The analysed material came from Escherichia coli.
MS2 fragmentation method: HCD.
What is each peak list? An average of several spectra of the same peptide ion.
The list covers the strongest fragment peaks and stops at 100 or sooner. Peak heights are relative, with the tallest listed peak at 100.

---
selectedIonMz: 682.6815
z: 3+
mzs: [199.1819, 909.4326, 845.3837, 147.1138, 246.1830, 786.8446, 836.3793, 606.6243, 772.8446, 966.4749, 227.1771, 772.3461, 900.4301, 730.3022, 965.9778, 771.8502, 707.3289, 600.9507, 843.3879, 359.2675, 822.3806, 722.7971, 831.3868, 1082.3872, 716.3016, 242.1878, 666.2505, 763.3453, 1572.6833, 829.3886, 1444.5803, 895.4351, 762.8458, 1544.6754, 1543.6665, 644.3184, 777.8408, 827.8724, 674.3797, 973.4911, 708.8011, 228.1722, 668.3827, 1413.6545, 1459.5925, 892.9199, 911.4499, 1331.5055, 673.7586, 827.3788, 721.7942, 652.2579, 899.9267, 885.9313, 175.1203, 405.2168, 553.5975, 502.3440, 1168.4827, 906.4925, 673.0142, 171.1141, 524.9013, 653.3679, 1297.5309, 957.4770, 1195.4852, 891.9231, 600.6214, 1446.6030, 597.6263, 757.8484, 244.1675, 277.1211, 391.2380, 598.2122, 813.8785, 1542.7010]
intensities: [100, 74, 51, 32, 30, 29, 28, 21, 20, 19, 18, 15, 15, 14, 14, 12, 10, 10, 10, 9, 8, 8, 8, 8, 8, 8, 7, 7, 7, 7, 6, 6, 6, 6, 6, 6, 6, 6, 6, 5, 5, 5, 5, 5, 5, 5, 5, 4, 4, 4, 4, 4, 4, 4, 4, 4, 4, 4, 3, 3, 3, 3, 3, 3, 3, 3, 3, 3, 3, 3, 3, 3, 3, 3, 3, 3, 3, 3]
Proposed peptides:
* IIKFEGCYHGHADCLLVK, 90%
Mods: none
Formula: C93H144N24O24S2
Share of listed intensity explained: 25%
Bond coverage: 5 of 17
Protein match: Glutamate-1-semialdehyde 2,1-aminomutase (hemL, P23893)
Position in protein: 135-152
Matched peaks: 147.1138 -> y1 | 246.1830 -> y2 | 359.2675 -> y3 | 227.1771 -> b2 | 502.3440 -> b4 | 228.1722 -> y2-H2O | 199.1819 -> a2 | 405.2168 -> internal KFE